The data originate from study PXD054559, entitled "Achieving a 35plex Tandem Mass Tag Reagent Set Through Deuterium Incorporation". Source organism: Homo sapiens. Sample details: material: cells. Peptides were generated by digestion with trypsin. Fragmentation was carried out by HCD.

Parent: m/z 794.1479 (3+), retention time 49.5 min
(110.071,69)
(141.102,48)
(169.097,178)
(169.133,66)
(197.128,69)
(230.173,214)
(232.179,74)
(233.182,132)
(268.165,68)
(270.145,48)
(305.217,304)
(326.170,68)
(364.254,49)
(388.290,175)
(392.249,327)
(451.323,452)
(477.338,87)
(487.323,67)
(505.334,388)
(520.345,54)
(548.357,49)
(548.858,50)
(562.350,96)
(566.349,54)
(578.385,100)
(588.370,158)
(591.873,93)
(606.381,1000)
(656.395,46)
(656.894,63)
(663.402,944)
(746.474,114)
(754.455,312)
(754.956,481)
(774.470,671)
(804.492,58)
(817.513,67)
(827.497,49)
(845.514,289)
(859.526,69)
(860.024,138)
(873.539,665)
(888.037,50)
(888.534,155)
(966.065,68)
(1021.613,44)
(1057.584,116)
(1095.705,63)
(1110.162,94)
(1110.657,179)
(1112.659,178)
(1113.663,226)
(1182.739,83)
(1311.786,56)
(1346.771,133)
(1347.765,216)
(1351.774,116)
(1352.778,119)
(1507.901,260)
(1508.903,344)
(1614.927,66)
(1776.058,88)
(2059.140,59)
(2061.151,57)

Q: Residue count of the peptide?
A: 14 residues in total.

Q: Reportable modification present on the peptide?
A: Yes, it bears a TMTpro tag on the N-terminus, a TMTpro tag on K11 and a TMTpro tag on K14.

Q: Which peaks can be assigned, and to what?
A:
451.323 → y1
566.349 → y2
663.402 → y3
1095.705 → y4
548.357 → y4^2+
1182.739 → y5
591.873 → y5^2+
1311.786 → y6
656.395 → y6^2+
1507.901 → y8
754.455 → y8^2+
888.037 → y11^2+
392.249 → b1
505.334 → b2
606.381 → b3
774.470 → b5
873.539 → b6
859.526 → b11^2+
487.323 → b2-18
588.370 → b3-18
364.254 → a1
477.338 → a2
578.385 → a3
746.474 → a5
141.102 → int PA-28
169.097 → int PA
169.133 → int VP-28
197.128 → int VP
268.165 → int PAV
270.145 → int TPA
326.170 → int PVE
520.345 → int SK[+304.2071]
845.514 → int PVESK[+304.2071]
305.217 → intact tag
548.858 → y4^2+ isotope
656.894 → y6^2+ isotope
754.956 → y8^2+ isotope
860.024 → b11^2+ isotope
1508.903 → y8 isotope

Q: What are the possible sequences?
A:
1. [+304.2071]-SLTPAVPVESK[+304.2071]PDK[+304.2071]	99%

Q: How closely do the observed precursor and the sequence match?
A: Since the calculated m/z is 794.1471, the error works out to +1.0 ppm.

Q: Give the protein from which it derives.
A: Calpastatin (CAST, P20810), residues 133 to 146.